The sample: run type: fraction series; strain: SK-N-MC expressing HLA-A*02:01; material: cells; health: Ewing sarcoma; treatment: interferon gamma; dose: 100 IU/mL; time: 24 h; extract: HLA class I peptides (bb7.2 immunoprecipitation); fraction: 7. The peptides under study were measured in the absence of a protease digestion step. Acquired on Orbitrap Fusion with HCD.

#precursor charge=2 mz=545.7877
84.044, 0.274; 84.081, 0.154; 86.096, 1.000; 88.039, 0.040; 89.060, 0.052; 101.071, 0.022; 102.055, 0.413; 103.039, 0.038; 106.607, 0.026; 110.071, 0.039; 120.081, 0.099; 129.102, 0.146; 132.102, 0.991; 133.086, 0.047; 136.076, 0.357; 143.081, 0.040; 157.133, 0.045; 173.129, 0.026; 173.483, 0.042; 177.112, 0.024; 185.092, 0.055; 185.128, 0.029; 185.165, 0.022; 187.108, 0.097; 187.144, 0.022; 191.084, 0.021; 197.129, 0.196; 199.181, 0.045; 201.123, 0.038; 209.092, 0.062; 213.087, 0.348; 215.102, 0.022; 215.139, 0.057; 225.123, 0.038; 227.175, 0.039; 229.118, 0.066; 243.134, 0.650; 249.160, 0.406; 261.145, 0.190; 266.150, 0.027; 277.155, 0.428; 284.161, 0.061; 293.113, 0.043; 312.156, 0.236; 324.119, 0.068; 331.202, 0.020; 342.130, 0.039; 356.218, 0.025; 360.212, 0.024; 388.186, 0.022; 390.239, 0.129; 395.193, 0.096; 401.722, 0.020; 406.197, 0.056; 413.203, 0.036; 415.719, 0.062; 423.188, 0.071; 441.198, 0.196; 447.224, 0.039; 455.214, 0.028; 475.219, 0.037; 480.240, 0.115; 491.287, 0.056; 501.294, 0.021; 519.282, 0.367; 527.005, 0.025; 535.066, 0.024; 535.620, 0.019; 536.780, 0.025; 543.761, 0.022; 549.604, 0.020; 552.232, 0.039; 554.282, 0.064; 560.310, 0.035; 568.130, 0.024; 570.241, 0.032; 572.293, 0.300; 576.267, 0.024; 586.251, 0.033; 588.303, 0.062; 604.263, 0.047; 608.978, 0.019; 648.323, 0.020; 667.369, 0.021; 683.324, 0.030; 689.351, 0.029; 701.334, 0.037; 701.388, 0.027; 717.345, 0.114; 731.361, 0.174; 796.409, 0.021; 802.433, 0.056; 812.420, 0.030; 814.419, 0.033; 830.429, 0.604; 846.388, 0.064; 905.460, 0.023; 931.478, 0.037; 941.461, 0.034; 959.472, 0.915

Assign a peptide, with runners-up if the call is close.
YLIEPDVEL
Match probability: 0.99

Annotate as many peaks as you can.
- imm. E-H2O, 84.044
- imm. L/I, 86.096
- imm. D, 88.039
- imm. E, 102.055
- y1, 132.102
- imm. Y, 136.076
- PD-CO internal, 185.092
- DV-CO internal, 187.108
- LI-CO internal, 199.181
- VE-CO internal, 201.123
- PD internal, 213.087
- DV internal, 215.102
- LI internal, 227.175
- VE internal, 229.118
- y2-H2O, 243.134
- a2, 249.160
- y2, 261.145
- b2, 277.155
- PDV internal, 312.156
- EPD-H2O internal, 324.119
- EPD internal, 342.130
- LIE internal, 356.218
- y3, 360.212
- b3, 390.239
- EPDV internal, 441.198
- IEPD internal, 455.214
- a4, 491.287
- b4, 519.282
- precursor-H2O 2+, 536.780
- y5-H2O, 554.282
- y5, 572.293
- y6-H2O, 683.324
- y6, 701.334
- b6, 731.361
- y7-H2O, 796.409
- a7, 802.433
- b7-H2O, 812.420
- y7, 814.419
- b7, 830.429
- a8, 931.478
- b8-H2O, 941.461
- b8, 959.472

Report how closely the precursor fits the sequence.
Computed m/z 545.7870, giving +1.3 ppm error.